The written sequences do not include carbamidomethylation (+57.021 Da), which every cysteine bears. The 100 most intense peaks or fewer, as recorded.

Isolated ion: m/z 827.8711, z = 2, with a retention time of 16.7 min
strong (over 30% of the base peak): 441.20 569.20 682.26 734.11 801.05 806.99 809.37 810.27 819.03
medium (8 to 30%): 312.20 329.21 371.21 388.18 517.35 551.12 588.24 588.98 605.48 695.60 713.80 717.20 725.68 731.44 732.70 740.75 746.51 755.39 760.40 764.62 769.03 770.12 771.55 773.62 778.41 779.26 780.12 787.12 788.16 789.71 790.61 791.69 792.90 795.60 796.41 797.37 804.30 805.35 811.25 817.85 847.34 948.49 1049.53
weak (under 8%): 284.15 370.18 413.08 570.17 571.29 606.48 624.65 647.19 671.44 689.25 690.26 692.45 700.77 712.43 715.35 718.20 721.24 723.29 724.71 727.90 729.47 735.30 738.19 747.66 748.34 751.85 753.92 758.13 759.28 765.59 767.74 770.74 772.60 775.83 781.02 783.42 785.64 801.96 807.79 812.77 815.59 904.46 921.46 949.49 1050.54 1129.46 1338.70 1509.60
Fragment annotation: 588.24 [b6-H2O or y5-NH3], 605.48 [y5], 689.25 [b7-H2O], 690.26 [b7-NH3], 717.20 [y6-NH3], 734.11 [y13^2 or y6], 819.03 [precursor-H2O^2], 847.34 [y7], 904.46 [b9-NH3], 921.46 [b9], 948.49 [y8], 949.49 [y8 M+1], 1049.53 [y9]
Call: STESSNTTIEDEDVK
Confidence: 80%
Neutral mass: 1653.728 Da

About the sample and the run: Conditions of this sample: organism: Homo sapiens; material: aortic valve tissue extracellular vesicles. Proteolytic enzyme: trypsin. Which instrument and fragmentation? Orbitrap Fusion Lumos and CID. MS2 resolution: low (0.5 m/z tolerance).